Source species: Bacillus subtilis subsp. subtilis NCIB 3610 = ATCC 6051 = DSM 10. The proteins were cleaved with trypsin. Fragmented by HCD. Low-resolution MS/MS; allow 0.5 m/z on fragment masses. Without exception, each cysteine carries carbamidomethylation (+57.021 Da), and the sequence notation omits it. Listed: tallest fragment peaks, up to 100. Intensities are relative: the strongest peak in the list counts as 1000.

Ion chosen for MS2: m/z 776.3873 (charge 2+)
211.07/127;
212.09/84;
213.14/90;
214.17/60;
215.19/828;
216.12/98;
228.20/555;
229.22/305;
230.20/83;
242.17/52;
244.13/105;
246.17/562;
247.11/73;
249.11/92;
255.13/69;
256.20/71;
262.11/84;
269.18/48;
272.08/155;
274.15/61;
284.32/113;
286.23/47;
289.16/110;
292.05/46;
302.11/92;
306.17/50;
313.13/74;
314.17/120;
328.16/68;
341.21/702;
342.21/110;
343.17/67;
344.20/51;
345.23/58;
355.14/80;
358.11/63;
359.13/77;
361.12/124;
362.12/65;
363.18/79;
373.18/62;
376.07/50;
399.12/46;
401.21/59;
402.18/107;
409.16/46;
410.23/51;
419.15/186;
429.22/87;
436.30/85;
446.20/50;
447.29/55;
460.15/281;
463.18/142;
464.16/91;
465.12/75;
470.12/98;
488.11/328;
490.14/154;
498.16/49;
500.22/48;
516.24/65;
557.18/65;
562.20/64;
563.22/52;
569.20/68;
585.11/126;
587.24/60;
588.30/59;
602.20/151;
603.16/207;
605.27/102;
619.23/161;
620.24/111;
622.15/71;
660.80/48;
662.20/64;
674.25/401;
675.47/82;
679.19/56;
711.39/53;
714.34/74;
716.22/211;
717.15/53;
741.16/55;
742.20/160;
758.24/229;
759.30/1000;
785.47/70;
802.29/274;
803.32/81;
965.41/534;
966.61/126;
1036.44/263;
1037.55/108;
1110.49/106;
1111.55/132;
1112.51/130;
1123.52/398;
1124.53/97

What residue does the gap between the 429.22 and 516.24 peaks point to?
A gap of 87.02 fits serine (S), residue mass 87.03.

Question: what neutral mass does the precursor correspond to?
1550.760 Da [(m/z − 1.00728) × 2].

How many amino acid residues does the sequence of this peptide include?
The peptide has 14 residues.

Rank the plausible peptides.
TLVDSAYQAIEDAR
Estimated confidence: 99%

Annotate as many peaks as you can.
215.19 (b2), 228.20 (y2-H2O), 246.17 (y2), 286.23 (a3), 314.17 (b3), 361.12 (y3), 401.21 (a4), 429.22 (b4), 490.14 (y4), 498.16 (b5-H2O), 516.24 (b5), 562.20 (y10++), 569.20 (b6-H2O), 587.24 (b6), 603.16 (y5), 674.25 (y6), 802.29 (y7), 803.32 (y7 iso1), 965.41 (y8), 1036.44 (y9), 1037.55 (y9 iso1), 1123.52 (y10), 1124.53 (y10 iso1)

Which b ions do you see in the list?
b2, b3, b4, b5 and b6.

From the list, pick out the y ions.
y2, y3, y4, y5, y6, y7, y8, y9 and y10.

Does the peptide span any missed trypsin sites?
No, none.